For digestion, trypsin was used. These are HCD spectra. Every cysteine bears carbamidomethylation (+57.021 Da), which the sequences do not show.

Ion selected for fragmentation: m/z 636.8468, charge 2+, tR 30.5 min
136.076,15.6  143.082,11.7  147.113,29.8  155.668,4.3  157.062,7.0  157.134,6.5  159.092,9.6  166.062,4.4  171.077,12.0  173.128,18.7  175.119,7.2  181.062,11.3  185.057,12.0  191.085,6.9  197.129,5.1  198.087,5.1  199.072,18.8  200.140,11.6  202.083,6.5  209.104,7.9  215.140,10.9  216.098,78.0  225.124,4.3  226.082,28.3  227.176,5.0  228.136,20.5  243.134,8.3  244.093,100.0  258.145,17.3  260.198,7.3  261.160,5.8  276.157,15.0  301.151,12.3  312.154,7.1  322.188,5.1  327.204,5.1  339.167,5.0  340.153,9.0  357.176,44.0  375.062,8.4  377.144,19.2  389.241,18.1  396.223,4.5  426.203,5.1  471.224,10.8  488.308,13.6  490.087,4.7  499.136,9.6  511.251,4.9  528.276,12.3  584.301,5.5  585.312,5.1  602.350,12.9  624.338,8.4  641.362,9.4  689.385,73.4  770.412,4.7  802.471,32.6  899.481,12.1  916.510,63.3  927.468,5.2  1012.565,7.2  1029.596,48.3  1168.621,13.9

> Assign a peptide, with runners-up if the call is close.
1) NELNISNVLEK [0.99]

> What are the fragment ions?
147.11 is y1, 200.14 is int LN-CO, 202.08 is int SN, 215.14 is int EL-CO, 216.10 is a2, 225.12 is int EL-H2O, 226.08 is b2-H2O, 228.14 is int LN, 243.13 is int EL, 244.09 is b2, 258.15 is y2-H2O, 276.16 is y2, 301.15 is int SNV, 327.20 is int NVL, 339.17 is b3-H2O, 340.15 is b3-NH3, 357.18 is b3, 389.24 is y3, 471.22 is b4, 488.31 is y4, 584.30 is b5, 602.35 is y5, 689.39 is y6, 802.47 is y7, 899.48 is y8-NH3, 916.51 is y8, 1012.57 is y9-NH3, 1029.60 is y9